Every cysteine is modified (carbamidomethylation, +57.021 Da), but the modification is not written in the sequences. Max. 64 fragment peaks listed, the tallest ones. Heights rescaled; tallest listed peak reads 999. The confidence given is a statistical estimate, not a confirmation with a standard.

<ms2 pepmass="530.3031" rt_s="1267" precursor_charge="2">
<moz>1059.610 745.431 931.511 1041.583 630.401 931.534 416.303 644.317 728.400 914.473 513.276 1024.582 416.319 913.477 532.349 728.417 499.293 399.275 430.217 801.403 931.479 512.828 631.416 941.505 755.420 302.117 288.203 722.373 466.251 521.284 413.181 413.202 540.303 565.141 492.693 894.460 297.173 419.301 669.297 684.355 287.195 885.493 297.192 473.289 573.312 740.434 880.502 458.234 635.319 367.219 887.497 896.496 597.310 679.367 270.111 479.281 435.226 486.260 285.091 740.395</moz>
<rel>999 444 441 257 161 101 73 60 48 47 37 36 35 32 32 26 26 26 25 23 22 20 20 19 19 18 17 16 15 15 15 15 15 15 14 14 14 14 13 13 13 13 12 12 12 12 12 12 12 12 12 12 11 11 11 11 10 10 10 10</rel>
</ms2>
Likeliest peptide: KWDVDKIR - 0.99
Modifications: none
Molecular formula: C48H78N14O13
Intensity explained: 68%
Measured neutral mass: 1058.592 Da
Interpreted peaks: 288.203: y2; 297.173: b2-H2O; 399.275: y3-NH3; 413.181: b3-NH3; 416.303: y3; 430.217: b3; 630.401: y5; 644.317: b5; 728.400: y6-NH3; 745.431: y6; 885.493: b7; 914.473: y7-NH3; 931.511: y7; 1059.610: parent

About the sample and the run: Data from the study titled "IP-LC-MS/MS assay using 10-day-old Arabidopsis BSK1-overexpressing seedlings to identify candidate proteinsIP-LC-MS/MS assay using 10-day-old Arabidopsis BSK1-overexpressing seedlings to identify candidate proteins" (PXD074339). Organism: Arabidopsis thaliana. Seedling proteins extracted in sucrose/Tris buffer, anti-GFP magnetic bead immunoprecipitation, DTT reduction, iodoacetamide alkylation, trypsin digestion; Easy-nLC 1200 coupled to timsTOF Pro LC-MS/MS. Experimental condition: material: seedlings; time: 10 days; extract: anti-GFP immunoprecipitation. enzyme=trypsin. Mass spectrometer: timsTOF Pro. Fragmentation method: CID.